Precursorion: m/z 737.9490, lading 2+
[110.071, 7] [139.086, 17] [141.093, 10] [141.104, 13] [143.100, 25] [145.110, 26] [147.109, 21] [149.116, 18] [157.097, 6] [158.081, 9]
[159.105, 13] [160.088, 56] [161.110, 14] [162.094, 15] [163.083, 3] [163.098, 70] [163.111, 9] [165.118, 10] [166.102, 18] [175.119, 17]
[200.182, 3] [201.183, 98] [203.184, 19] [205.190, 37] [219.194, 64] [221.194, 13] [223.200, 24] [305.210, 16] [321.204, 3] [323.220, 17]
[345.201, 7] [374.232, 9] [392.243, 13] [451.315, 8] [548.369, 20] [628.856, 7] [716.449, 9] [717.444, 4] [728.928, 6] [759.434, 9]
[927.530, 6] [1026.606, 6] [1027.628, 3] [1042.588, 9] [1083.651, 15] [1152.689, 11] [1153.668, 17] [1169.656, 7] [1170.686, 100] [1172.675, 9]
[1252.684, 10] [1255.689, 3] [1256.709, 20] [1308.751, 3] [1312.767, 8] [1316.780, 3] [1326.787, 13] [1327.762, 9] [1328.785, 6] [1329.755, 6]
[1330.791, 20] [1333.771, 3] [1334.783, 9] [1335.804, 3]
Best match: (itraq8)-SGPGRPAPK(itraq8)
How sure: 90%
PTMs: an iTRAQ 8-plex tag on the N-terminus and an iTRAQ 8-plex tag on K9
Molecular formula: C51[13C]14H111N19[15N]2O17
Precursor error: -2.9 ppm
Matched intensity: 10%
Backbone bonds with an ion: 4 of 8
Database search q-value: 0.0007
From protein: High mobility group protein B2 (A0A3Q1GD44)
Protein positions: 177-185
Protein's organism: Acanthochromis polyacanthus
Neutral mass: 1473.883 Da
Order taken from the database: G2-R5, P6-A7
Interpreted peaks:
305.210,cleaved tag
392.243,b1
451.315,y1
548.369,y2
716.449,y4
728.928,parent-H2O^2
759.434,b5
927.530,b7
1083.651,y8

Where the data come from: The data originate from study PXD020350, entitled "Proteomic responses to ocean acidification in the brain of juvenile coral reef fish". Sample organism: Acanthochromis polyacanthus. Recorded for this sample: material: whole brain; time: juvenile, 5 weeks old; extract: protein, tryptic peptides, SCX fractionated; mixed channels: control and elevated CO2 (short-term, long-term, inter-generational) for sensitive and tolerant parental phenotypes. Cleaved with trypsin. Acquisition was done on Q Exactive HF.